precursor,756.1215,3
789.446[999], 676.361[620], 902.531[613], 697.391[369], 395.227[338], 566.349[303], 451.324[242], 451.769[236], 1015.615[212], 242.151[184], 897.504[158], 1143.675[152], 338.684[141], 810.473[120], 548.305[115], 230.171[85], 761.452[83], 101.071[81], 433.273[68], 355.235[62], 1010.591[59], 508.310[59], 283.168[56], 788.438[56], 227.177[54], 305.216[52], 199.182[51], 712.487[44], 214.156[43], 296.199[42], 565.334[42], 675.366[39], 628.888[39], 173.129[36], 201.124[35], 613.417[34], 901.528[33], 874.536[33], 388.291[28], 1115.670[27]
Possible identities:
1. [TMTpro]-QDQLILQIISLMDK[TMTpro], very high, 99%
Molecular formula: C89[13C]14H178N20[15N]4O29S; Error: +7.2 ppm; Matched intensity: 78%; Backbone bonds with an ion: 13 of 13; Observed mass: 2265.343 Da; Residues whose order the peaks leave open: none
Ion assignments:
mz,ion
101.071,Imm-Q
173.129,internal IS-CO
199.182,internal LI-CO
201.124,internal IS
214.156,internal QL-CO
227.177,internal LI
242.151,internal QL
305.216,tag ion
355.235,internal QLI
433.273,b1
451.324,y1
548.305,b2
566.349,y2
676.361,b3
697.391,y3
761.452,a4
789.446,b4
810.473,y4
874.536,a5
897.504,y5
902.531,b5
1010.591,y6
1015.615,b6
1143.675,b7

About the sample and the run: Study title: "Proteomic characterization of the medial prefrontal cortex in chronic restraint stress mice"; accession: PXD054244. This sample is of Mus musculus origin. Experimental condition: material: medial prefrontal cortex. The protease here was trypsin. Data were collected on Orbitrap Fusion Lumos.